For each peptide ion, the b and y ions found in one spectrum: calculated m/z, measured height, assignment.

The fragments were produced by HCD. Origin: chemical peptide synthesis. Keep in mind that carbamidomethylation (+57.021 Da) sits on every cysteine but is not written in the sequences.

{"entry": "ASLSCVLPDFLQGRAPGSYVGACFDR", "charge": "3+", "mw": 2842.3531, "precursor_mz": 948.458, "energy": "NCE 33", "MZ": [1388.688,1299.579,1286.607,1243.091,1228.542,1163.076,1113.542,1057.000,1008.473,987.435,950.960,943.455,885.454,877.426,824.372,820.884,756.854,731.376,728.344,725.304,668.282,618.292,614.774,597.245,519.223,437.214,359.193,290.146,272.160,175.119,159.076], "ab": [1,5,9,10,10,15,37,100,5,3,38,1,5,5,3,4,8,3,1,7,1,5,1,2,3,2,11,1,5,37,8], "annotation": ["b13","y12","y23^2","y22^2","y11","y21^2","y20^2","y19^2","y18^2","y8","y17^2","b9","b17^2","y16^2","y7","y15^2","y14^2","b7","y13^2","y6","y5","b6","y11^2","y4","b5","y3","b4","y2","b3","y1","b2"]}

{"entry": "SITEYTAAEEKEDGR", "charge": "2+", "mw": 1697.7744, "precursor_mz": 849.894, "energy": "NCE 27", "MZ": [1498.666,1467.649,1397.618,1352.622,1268.575,1105.512,1004.464,966.441,933.427,862.390,806.378,766.362,749.836,733.348,699.313,695.325,634.791,604.305,594.277,553.260,476.210,431.214,347.167,302.171,232.140,201.123,175.119], "ab": [13,17,13,4,31,63,44,2,47,24,5,3,100,16,22,5,28,16,6,9,8,18,8,15,44,20,3], "annotation": ["y13","b13","y12","b12","y11","y10","y9","b9","y8","y7","y14^2","b7","y13^2","y6","y12^2","b6","y11^2","y5","b5","y10^2","y4","b4","y3","b3","y2","b2","y1"]}

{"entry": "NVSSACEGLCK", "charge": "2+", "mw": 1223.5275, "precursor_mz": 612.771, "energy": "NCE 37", "MZ": [1011.423,924.391,837.359,766.322,606.292,477.249,420.228,307.143,301.151,214.119,147.113], "ab": [93,26,25,34,28,67,18,100,8,58,15], "annotation": ["y9","y8","y7","y6","y5","y4","y3","y2","b3","b2","y1"]}

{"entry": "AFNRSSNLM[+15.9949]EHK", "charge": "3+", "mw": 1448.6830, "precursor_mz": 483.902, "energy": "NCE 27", "MZ": [1166.526,1037.483,961.441,890.448,874.409,787.377,777.364,689.830,673.334,663.321,652.296,616.296,583.767,576.289,560.250,559.275,519.245,489.257,481.224,445.728,437.708,413.214,394.192,389.186,337.171,332.164,288.648,284.172,280.628,245.132,219.113,147.113], "ab": [1,2,1,4,2,6,31,49,13,11,5,100,1,8,24,7,1,3,1,3,1,7,3,3,10,1,1,11,2,2,12,7], "annotation": ["b10","b9","y8","b8","y7","y6","b7","y11^2","y5","b6","b11^2","y10^2","b10^2","b5","y4","y9^2","b9^2","b4","y8^2","b8^2","y7^2","y3","y6^2","b7^2","y5^2","b6^2","b5^2","y2","y4^2","b4^2","b2","y1"]}

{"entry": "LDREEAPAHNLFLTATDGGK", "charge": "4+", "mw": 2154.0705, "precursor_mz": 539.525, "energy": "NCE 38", "MZ": [882.432,762.399,714.342,697.347,649.315,643.305,637.330,632.315,623.812,567.270,548.267,510.249,477.230,406.201,378.516,376.183,261.156,229.118,204.134,147.113,131.081], "ab": [21,5,12,16,26,5,4,6,53,100,24,31,22,3,3,16,29,5,8,26,3], "annotation": ["b8","y8","b6","b12^2","y7","b5","y12^2","b17^3","b11^2","b10^2","y6","b9^2","y5","b7^2","b10^3","y4","y3","b2","y2","y1","y3^2"]}